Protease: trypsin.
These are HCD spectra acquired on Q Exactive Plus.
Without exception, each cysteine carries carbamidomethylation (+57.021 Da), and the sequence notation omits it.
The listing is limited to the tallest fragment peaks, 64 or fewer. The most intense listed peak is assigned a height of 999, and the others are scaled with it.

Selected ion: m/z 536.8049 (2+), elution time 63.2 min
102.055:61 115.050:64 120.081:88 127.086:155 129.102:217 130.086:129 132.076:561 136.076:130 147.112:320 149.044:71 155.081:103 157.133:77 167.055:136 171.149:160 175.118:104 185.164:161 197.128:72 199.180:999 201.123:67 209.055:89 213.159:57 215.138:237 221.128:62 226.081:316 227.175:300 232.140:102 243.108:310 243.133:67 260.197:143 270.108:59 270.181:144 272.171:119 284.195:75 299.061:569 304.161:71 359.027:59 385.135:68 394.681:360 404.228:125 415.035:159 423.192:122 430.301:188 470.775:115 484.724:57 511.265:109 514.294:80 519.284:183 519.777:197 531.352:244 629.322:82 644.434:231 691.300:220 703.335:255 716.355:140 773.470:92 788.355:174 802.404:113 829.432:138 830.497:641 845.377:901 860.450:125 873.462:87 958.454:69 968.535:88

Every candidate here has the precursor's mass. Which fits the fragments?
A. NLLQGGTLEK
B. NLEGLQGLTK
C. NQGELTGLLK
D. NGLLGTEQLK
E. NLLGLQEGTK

C, which is NQGELTGLLK. Looking at matched b and y ions, we get 1 for A, 1 for B, 8 for C, 2 for D and 1 for E.

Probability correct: 0.99
Marked peaks: E immonium 102.06; y1-H2O 129.10; y1-NH3 130.09; y1 147.11; b2-NH3 226.08; b2 243.11; y2 260.20; GLL internal 284.20; y4 430.30; y9-H2O++ 470.78; y5 531.35; y6 644.43; y7 773.47; y8 830.50